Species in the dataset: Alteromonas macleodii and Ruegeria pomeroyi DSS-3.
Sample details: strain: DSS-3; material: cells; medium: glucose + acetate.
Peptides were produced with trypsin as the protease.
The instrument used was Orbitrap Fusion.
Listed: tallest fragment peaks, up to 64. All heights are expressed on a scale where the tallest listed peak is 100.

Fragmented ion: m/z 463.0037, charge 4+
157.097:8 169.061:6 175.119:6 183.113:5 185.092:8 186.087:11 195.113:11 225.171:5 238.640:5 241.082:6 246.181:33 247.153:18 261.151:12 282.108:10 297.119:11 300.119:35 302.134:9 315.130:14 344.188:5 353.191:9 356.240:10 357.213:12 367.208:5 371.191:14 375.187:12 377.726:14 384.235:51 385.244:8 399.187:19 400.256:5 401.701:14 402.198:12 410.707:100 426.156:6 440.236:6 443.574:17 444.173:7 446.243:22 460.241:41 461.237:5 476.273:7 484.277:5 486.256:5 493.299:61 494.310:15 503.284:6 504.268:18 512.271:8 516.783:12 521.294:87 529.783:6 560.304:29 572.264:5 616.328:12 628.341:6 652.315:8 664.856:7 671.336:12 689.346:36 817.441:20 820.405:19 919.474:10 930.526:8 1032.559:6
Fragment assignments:
m/z 157.097: int PS-CO
m/z 185.092: int PS
m/z 186.087: int GQ
m/z 246.181: y2+
m/z 261.151: b4++
m/z 282.108: int PSD-H2O
m/z 297.119: int EGQ-H2O
m/z 300.119: int PSD
m/z 302.134: int SDV
m/z 315.130: int EGQ
m/z 344.188: b6-H2O++
m/z 353.191: b6++
m/z 356.240: a3+
m/z 357.213: y3-H2O+
m/z 367.208: b3-NH3+
m/z 384.235: b3+
m/z 399.187: int PSDV
m/z 401.701: b7-H2O++
m/z 402.198: b7-NH3++
m/z 410.707: b7++
m/z 443.574: y12+++
m/z 444.173: int EGQE
m/z 460.241: b8++
m/z 486.256: y4-NH3+
m/z 493.299: a4+
m/z 503.284: y4+
m/z 504.268: b4-NH3+
m/z 512.271: int PSDVL
m/z 516.783: b9++
m/z 521.294: b4+
m/z 560.304: y5+
m/z 616.328: y11++
m/z 664.856: y12++
m/z 671.336: y6-H2O+
m/z 689.346: y6+
m/z 817.441: y7+
m/z 820.405: b7+
m/z 919.474: b8+
m/z 930.526: y8+
m/z 1032.559: b9+
Leading candidate: RLNHPSDVLKEGQEVK
Confidence: 99%
Chemical formula: C79H133N25O26 | Monoisotopic mass: 1847.9854 Da | Mass error: +0.2 ppm | Cleavages seen: 11 of 15 | Organism: Ruegeria pomeroyi